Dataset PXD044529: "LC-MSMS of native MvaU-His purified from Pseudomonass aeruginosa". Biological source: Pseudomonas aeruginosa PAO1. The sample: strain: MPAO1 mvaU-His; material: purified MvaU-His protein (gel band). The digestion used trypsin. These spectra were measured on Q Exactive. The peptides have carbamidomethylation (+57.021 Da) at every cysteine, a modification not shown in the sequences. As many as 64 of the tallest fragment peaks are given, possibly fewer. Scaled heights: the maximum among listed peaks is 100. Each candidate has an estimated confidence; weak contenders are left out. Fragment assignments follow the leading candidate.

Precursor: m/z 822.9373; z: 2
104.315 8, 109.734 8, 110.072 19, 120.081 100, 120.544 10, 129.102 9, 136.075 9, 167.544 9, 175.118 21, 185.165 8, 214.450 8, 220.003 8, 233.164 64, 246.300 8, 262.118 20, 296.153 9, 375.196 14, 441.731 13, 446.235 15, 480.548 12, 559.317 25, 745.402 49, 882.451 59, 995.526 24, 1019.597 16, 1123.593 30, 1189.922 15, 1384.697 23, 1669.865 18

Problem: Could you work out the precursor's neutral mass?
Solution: 1643.860 Da, which is the difference m/z − 1.00728 multiplied by 2.

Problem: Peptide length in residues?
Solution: Residue count: 15.

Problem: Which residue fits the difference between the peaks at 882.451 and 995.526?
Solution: Gap: 113.075 | Match: leucine or isoleucine (L/I) | Residue mass: 113.084

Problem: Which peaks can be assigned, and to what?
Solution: 110.072 imm. H, 120.081 imm. F, 175.118 y1, 233.164 a2, 262.118 int(GGF), 375.196 b4, 441.731 y7^2, 446.235 y4, 559.317 y5, 745.402 y6, 882.451 y7, 995.526 y8, 1123.593 y10, 1384.697 y13

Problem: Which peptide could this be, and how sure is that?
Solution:
#1 FIGGFGAIHWLAAER	99%

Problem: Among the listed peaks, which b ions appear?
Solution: b4.

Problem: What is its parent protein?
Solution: Uncharacterized protein (PA4388, Q9HW16), residues 134 to 148.

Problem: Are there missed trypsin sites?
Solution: Zero missed sites.

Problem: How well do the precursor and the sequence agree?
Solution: The m/z calculates to 822.9359, so the error is +1.7 ppm.